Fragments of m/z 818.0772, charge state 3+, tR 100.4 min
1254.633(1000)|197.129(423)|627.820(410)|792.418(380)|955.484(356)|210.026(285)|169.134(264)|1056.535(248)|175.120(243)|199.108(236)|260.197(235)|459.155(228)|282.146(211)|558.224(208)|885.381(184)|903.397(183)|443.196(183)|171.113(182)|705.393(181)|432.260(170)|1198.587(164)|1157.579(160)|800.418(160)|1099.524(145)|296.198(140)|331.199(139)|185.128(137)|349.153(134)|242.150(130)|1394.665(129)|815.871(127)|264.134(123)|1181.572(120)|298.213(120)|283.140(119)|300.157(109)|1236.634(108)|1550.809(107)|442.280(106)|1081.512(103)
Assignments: 175.12: y_1 +R; 432.26: y_4 +SGI; 705.39: y_7 +SSV; 792.42: y_8 +S; 955.48: y_9 +Y; 1056.54: y_10 +T; 1157.58: y_11 +T; 1254.63: y_12 +P; 627.82: y_12²⁺; 349.15: b_3 +QGY; 903.40: b_9; 1099.52: b_11 +PV; 1198.59: b_12 +V; 1236.63: y_12-H2O; 885.38: b_9-H2O; 1081.51: b_11-H2O; 1181.57: b_12-NH3; 169.13: PV-CO internal; 171.11: GI internal; 197.13: PV internal; 199.11: TP internal; 282.15: PTT-H2O internal; 283.14: PAN internal; 296.20: PVV internal; 300.16: PTT internal
Assignment: QGYPANNGTPVVPTTYSSSVSGIR 0.90
Mods: none; Molecular formula: C106H166N30O37; Theoretical neutral mass: 2451.2030 Da; Error: +2.8 ppm; Matched intensity: 71%; Cleavages seen: 11 of 23; Order not fixed by the main ion series: Q1-Y3, P4-T9, P10-V11, S18-V20, S21-I23

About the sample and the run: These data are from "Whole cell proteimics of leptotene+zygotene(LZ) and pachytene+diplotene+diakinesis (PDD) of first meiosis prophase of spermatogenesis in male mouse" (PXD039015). The sample analysed here came from Mus musculus. Digestion: trypsin. These are HCD spectra acquired on Q Exactive Plus.